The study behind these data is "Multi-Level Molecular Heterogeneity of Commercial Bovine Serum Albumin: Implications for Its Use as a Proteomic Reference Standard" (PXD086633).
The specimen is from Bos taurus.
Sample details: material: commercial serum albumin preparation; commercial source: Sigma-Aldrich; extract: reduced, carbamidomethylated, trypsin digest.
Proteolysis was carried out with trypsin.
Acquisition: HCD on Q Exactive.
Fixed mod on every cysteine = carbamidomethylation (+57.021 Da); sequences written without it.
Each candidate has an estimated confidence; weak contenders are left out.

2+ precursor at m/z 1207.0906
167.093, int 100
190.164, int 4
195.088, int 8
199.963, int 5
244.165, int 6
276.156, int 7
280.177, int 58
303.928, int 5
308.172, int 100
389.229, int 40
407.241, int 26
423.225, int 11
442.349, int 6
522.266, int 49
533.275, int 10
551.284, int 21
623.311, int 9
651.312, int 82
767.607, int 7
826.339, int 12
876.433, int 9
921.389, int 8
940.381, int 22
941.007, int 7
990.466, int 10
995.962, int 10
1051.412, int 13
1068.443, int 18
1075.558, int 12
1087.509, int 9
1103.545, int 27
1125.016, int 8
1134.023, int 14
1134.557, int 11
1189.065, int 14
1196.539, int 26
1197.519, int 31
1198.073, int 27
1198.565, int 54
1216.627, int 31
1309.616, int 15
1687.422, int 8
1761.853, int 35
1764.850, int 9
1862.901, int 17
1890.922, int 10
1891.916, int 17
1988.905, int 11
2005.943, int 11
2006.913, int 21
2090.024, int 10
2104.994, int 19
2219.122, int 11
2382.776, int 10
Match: no reliable match
Observed mass: 2412.167 Da